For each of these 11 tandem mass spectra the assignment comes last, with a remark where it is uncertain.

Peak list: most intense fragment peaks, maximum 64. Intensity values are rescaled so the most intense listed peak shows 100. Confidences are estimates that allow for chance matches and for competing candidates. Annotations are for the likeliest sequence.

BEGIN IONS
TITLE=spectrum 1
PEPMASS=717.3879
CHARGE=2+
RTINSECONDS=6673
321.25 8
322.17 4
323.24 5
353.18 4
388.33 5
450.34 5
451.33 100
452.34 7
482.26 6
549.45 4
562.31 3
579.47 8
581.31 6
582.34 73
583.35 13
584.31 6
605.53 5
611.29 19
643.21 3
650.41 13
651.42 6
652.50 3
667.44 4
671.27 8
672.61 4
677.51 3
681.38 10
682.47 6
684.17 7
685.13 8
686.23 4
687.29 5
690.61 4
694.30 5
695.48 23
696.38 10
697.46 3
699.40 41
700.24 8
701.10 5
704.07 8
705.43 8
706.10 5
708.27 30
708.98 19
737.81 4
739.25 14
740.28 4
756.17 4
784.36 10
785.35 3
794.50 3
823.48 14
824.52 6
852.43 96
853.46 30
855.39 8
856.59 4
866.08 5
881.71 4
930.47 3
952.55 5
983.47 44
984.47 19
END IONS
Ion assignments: none made
Proposed peptide: unknown

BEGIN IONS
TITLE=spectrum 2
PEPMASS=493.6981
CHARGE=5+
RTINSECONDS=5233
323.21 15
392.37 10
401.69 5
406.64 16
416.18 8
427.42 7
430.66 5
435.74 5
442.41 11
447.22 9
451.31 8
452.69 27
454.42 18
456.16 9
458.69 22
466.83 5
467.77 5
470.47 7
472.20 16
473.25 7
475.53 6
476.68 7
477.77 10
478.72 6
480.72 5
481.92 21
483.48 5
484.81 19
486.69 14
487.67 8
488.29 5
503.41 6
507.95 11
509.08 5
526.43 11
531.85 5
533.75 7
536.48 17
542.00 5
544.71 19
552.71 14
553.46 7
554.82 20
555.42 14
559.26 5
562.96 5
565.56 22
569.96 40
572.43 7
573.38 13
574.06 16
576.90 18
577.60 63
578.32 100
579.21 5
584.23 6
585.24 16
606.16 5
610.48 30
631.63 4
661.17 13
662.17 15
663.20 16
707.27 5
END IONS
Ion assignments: none made
Proposed peptide: unassigned

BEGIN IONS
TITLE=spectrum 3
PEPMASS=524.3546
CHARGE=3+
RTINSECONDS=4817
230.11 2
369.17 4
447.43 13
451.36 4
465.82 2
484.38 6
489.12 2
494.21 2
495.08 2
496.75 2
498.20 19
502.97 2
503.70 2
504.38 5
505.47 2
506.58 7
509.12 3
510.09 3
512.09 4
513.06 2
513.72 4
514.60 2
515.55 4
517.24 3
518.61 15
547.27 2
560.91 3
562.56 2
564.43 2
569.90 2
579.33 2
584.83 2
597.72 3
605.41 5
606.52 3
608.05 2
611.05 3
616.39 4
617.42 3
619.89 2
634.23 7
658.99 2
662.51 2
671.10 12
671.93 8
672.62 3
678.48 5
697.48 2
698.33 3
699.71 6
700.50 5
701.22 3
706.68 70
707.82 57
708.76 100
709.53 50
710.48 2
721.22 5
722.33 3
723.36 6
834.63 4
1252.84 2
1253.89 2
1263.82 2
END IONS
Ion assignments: 451.36 -> y1 | 678.48 -> y4 | 605.41 -> y6^2+ | 447.43 -> b3^2+ | 504.38 -> b5^2+ | 560.91 -> b6^2+ | 518.61 -> parent-H2O^3+
Proposed peptide: (+304.21)-GK(+304.21)VGGLK(+304.21)
Conf.: low

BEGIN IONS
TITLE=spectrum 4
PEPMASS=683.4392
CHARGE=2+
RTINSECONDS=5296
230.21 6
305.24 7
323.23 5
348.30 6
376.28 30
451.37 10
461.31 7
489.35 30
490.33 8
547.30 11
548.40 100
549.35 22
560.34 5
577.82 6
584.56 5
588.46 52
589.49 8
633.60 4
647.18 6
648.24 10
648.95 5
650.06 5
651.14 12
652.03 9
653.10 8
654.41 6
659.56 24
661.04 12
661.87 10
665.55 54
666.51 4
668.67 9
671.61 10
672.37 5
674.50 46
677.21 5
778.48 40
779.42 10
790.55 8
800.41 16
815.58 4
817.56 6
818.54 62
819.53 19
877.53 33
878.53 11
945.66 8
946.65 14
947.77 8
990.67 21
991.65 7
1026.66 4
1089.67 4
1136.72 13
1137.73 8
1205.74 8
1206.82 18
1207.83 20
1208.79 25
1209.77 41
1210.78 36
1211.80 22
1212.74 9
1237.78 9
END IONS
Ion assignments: 451.37 -> y1 | 548.40 -> y2 | 778.48 -> y4 | 877.53 -> y5 | 990.67 -> y6 | 376.28 -> b1 | 489.35 -> b2 | 588.46 -> b3 | 818.54 -> b5 | 348.30 -> a1 | 461.31 -> a2 | 560.34 -> a3 | 790.55 -> a5 | 674.50 -> parent-H2O^2+ | 490.33 -> b2 isotope | 549.35 -> y2 isotope | 589.49 -> b3 isotope | 779.42 -> y4 isotope | 819.53 -> b5 isotope | 878.53 -> y5 isotope | 991.65 -> y6 isotope
Proposed peptide: (+304.21)-AIVTEPK(+304.21)
Conf.: high

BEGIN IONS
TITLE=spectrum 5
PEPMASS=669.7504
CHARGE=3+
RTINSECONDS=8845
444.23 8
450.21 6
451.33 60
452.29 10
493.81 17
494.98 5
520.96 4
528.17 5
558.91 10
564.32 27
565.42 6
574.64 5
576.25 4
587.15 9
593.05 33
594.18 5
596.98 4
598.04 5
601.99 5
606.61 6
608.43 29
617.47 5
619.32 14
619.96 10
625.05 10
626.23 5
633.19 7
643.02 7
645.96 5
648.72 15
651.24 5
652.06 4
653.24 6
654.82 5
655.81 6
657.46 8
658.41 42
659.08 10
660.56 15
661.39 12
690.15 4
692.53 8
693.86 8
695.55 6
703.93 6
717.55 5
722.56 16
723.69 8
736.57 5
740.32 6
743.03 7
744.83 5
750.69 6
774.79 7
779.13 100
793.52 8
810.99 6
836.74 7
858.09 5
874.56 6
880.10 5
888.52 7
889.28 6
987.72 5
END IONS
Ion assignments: 451.33 -> y1 | 564.32 -> y2 | 692.53 -> y3 | 717.55 -> b4 | 444.23 -> b6^2+ | 493.81 -> b7^2+ | 658.41 -> b10^2+ | 722.56 -> b11^2+ | 779.13 -> b12^2+ | 608.43 -> y8-H2O^2+ | 593.05 -> b9-H2O^2+ | 452.29 -> y1 isotope | 565.42 -> y2 isotope
Proposed peptide: (+304.21)-ADLLGIVSELQLK(+304.21)
Conf.: moderate

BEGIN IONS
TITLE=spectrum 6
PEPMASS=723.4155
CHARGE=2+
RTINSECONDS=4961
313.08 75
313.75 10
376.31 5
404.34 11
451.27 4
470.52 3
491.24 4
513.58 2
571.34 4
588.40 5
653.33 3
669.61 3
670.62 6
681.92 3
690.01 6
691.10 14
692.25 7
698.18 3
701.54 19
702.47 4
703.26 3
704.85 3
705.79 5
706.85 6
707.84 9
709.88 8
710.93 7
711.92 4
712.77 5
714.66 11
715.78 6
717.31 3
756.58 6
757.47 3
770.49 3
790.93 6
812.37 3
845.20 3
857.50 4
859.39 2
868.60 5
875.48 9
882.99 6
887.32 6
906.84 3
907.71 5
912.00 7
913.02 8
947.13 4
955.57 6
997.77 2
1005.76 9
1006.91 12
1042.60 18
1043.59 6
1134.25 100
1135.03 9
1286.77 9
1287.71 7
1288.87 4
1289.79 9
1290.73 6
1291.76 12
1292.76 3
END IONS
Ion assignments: 571.34 -> y5 | 955.57 -> y9 | 1042.60 -> y10 | 404.34 -> b1 | 588.40 -> b3 | 875.48 -> b6 | 653.33 -> y6-NH3 | 857.50 -> b6-H2O | 376.31 -> a1 | 714.66 -> parent-H2O^2+ | 1043.59 -> y10 isotope
Proposed peptide: (+304.21)-VSPTSVPTTPR
Conf.: moderate

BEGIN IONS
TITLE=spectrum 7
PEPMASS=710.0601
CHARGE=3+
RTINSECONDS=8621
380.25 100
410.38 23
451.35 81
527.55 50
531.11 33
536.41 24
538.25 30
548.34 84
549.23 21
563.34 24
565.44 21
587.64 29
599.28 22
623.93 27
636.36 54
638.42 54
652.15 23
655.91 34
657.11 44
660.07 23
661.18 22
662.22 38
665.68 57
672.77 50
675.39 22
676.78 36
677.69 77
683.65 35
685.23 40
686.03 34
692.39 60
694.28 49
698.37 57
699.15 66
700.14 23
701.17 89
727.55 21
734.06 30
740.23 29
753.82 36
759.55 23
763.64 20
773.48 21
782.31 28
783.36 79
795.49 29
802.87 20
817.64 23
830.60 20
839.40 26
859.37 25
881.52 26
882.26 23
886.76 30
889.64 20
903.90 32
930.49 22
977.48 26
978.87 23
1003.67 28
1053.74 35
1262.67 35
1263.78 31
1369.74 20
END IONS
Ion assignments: 451.35 -> y1 | 548.34 -> y2 | 759.55 -> y4 | 380.25 -> y4^2+ | 538.25 -> y7^2+ | 565.44 -> b2 | 1053.74 -> b6 | 527.55 -> b6^2+ | 1369.74 -> b9 | 685.23 -> b9^2+ | 773.48 -> y11-H2O^2+ | 662.22 -> y3 or b3 | 734.06 -> y10^2+ or b10^2+ | 839.40 -> b12^2+ or y12^2+ | 549.23 -> y2 isotope
Proposed peptide: (+304.21)-FLPMFLSDNPNPK(+304.21)
Conf.: moderate

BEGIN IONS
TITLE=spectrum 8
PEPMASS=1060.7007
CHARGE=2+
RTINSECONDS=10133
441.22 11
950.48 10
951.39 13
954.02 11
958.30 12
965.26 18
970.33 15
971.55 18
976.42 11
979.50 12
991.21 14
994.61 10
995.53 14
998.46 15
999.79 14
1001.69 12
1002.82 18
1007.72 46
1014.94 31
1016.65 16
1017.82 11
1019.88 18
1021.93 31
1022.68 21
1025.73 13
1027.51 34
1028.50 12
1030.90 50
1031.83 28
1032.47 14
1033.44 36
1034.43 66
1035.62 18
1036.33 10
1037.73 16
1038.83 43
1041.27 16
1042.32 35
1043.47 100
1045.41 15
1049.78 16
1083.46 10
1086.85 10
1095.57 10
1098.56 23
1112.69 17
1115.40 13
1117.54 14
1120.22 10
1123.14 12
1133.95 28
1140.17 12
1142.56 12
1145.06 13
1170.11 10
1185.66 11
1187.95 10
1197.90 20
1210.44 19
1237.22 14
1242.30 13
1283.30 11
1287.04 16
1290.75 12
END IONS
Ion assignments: none made
Proposed peptide: not identified

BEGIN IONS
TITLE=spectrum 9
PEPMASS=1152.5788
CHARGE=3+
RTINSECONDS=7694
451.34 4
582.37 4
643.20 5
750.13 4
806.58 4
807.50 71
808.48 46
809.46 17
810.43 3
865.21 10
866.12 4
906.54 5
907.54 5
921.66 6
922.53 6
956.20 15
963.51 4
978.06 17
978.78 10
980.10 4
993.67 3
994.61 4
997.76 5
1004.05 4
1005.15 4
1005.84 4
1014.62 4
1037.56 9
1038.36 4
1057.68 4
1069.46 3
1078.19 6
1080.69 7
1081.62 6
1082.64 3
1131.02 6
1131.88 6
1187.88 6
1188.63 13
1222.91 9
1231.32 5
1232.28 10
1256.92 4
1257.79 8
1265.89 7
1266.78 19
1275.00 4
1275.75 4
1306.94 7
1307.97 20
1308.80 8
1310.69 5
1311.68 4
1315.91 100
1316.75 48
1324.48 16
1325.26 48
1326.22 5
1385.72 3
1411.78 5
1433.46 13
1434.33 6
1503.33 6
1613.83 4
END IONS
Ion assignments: none made
Proposed peptide: not identified

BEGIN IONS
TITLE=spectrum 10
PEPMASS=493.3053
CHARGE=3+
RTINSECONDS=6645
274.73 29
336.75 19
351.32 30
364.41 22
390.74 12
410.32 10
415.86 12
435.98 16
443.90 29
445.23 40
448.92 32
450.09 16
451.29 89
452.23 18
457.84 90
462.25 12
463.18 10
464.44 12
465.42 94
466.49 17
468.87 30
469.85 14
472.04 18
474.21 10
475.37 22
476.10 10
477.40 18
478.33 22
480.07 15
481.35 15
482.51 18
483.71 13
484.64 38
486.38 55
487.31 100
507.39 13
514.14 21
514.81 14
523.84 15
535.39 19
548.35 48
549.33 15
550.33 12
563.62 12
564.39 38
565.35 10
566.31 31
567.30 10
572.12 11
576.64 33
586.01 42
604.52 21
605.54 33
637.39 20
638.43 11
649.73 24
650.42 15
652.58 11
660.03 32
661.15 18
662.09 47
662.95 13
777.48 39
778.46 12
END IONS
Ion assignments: 451.29 -> y1 | 564.39 -> y2 | 351.32 -> y3^2+ | 465.42 -> y5^2+ | 777.48 -> b4 | 457.84 -> b5^2+ | 487.31 -> parent-H2O^3+ | 452.23 -> y1 isotope | 565.35 -> y2 isotope | 778.46 -> b4 isotope
Proposed peptide: (+304.21)-MLLDHLK(+304.21)
Conf.: moderate

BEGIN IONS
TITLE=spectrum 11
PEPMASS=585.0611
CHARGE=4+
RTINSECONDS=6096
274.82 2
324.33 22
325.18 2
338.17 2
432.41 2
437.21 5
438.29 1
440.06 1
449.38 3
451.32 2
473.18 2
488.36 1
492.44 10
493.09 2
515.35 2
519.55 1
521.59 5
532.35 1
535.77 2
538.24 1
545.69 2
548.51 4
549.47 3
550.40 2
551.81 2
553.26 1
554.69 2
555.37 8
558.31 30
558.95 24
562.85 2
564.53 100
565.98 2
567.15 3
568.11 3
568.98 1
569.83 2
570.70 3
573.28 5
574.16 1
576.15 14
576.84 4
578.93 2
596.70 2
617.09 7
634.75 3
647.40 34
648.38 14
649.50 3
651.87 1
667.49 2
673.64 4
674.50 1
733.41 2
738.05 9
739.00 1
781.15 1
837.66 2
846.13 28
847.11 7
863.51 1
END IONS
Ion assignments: 338.17 -> y2 | 437.21 -> y3 | 647.40 -> y5 | 324.33 -> y5^2+ | 673.64 -> b8^2+ | 738.05 -> b9^2+ | 492.44 -> b9^3+ | 846.13 -> b11^2+ | 564.53 -> b11^3+ | 733.41 -> a3 | 438.29 -> y3 isotope | 648.38 -> y5 isotope
Proposed peptide: (+304.21)-YRHDENILESEPIVYR
Conf.: high

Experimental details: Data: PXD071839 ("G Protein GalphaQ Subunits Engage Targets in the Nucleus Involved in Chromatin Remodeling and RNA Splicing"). The specimen is from Homo sapiens. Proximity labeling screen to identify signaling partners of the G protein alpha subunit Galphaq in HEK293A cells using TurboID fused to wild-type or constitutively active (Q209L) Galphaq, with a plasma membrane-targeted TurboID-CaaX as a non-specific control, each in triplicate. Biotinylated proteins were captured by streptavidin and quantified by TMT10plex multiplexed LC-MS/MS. The sample: strain: HEK293A; material: cells; extract: streptavidin pulldown of biotinylated proteins; multiplexed conditions: Galphaq(Q209L)-TurboID, Galphaq(wild type)-TurboID, TurboID-CaaX control. For digestion, trypsin was used. The measurements used Orbitrap Fusion as the mass spectrometer and CID for fragmentation. Fragment m/z values are accurate only to about 0.5.